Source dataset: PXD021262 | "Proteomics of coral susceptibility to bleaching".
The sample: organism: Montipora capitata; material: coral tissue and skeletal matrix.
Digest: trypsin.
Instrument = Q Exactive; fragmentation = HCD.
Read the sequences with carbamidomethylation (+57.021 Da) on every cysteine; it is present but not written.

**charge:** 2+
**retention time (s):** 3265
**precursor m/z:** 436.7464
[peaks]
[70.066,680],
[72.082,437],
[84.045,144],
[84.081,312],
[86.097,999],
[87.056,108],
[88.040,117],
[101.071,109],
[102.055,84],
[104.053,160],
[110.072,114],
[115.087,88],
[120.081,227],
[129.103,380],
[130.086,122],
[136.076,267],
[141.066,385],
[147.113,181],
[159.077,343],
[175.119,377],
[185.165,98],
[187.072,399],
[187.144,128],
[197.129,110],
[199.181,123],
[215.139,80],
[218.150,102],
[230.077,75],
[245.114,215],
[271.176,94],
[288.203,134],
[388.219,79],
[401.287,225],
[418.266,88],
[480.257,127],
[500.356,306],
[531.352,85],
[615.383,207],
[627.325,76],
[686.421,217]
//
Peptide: ADADVILR
Confidence: 0.99
Runners-up: none in contention
Modifications: none; Elemental formula: C37H65N11O13; Precursor neutral mass: 871.478 Da; Order not shown by the fragments: A1-D2
Identified fragments:
ion	m/z
Imm-V	72.082
Imm-L/I	86.097
Imm-D	88.040
a2	159.077
y1	175.119
b2	187.072
y2-NH3	271.176
y2	288.203
y3	401.287
y4	500.356
y5	615.383
y6	686.421